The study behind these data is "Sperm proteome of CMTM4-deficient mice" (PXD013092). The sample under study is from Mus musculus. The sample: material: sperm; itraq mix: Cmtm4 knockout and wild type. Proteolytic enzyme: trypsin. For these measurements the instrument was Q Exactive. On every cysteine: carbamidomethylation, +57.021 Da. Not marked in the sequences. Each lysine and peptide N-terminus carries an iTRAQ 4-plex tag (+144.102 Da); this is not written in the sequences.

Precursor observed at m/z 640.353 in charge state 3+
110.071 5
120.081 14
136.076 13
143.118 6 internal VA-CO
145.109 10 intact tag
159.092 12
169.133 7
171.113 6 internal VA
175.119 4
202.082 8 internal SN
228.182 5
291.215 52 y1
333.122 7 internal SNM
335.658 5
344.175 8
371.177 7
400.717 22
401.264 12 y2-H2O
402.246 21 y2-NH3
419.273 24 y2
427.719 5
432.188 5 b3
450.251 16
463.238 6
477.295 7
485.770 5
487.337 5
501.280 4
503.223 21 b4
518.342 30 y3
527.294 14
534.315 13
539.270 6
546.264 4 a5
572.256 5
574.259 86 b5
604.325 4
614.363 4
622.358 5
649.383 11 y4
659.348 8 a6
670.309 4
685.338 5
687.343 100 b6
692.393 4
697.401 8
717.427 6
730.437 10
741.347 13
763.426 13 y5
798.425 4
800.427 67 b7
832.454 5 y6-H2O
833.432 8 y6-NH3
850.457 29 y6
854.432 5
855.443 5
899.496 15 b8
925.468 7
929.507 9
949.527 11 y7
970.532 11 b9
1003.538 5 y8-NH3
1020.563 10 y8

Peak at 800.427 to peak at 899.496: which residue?
Observed 99.069, residue mass 99.068, matched to valine (V).

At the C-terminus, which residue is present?
That is lysine (K).

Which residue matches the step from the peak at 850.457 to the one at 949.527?
The observed gap, 99.070, agrees with the residue mass of valine (V), 99.068.

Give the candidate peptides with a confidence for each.
DDGAAILVAVSNMVQK
Certainty: secure, 99%

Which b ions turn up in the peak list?
b3, b4, b5, b6, b7, b8 and b9.

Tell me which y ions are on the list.
y1, y2, y3, y4, y5, y6, y7 and y8.

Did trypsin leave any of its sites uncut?
None present.